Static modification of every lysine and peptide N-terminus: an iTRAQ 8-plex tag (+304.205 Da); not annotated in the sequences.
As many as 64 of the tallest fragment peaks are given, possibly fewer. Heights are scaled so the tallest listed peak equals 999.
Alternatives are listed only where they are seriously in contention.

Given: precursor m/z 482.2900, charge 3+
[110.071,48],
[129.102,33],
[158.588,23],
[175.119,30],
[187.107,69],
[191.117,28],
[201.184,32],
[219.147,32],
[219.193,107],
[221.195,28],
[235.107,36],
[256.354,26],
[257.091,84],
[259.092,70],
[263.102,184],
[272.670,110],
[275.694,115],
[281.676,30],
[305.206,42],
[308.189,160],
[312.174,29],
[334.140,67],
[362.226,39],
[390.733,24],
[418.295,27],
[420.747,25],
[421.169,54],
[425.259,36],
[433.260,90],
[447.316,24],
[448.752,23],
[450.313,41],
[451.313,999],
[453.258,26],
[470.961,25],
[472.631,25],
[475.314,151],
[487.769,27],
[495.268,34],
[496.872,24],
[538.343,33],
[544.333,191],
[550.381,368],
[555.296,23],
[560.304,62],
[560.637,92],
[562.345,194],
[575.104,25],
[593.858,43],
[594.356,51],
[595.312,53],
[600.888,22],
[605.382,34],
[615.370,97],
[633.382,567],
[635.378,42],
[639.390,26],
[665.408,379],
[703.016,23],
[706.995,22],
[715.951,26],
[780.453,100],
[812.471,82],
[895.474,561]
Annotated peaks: [(451.313, "y1"), (550.381, "y2"), (275.694, "y2^2"), (665.408, "y3"), (812.471, "y4"), (475.314, "b2"), (562.345, "b3"), (633.382, "b4"), (780.453, "b5"), (895.474, "b6"), (544.333, "b3-H2O"), (615.370, "b4-H2O"), (447.316, "a2"), (235.107, "int(FD-CO)"), (263.102, "int(FD)"), (421.169, "int(SAFD)")]
Sequences that fit:
1) GLSAFDVK [99%]
Modifications: only the fixed ones | Theoretical neutral mass: 1443.8547 Da | Precursor error: -4.5 ppm | From protein: Insulysin (PHATRDRAFT_18335, B7FT30) | Measured neutral mass: 1443.848 Da | Residues the ladder does not order: G1-L2

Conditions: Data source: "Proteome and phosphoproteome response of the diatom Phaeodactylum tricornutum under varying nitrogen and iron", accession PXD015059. The sample is from Phaeodactylum tricornutum. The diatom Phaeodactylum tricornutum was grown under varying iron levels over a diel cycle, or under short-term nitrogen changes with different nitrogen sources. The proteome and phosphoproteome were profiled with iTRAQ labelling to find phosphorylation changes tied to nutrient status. Conditions of this sample: material: cells. enzyme=trypsin. The mass spectrometer was LTQ Orbitrap Velos.